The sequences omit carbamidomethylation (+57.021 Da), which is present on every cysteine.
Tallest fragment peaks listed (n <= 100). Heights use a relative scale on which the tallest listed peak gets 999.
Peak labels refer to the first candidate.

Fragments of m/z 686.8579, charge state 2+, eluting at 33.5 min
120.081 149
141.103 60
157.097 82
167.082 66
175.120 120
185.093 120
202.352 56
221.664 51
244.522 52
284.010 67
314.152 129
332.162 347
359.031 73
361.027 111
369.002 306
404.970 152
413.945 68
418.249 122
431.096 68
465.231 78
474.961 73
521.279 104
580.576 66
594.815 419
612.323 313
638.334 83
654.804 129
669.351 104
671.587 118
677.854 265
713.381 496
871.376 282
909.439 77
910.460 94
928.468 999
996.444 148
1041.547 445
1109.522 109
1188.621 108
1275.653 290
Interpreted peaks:
y9: 928.468
y7: 713.381
y10: 1041.547
y11++: 594.815
b3: 332.162
y6: 612.323
y12: 1275.653
precursor-H2O++: 677.854
immonium F: 120.081
b3-H2O: 314.152
y4: 418.249
y1: 175.120
b2: 185.093
y11: 1188.621
y10++: 521.279
y9-H2O: 910.460
y12++: 638.334
a2: 157.097
b2-H2O: 167.082
Suggested sequence: PSFLSQTGHGVSR (99%)
Modifications: none
Elemental formula: C59H93N19O19
Share of listed intensity explained: 68%
Protein match: F-BAR domain only protein 1 (FCHO1, O14526)
Location: 601-613
Residues whose order the peaks leave open: S5-Q6, G8-H9, G10-S12

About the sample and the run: The sample under study is from Homo sapiens. Cleaved with trypsin. Acquired with HCD fragmentation.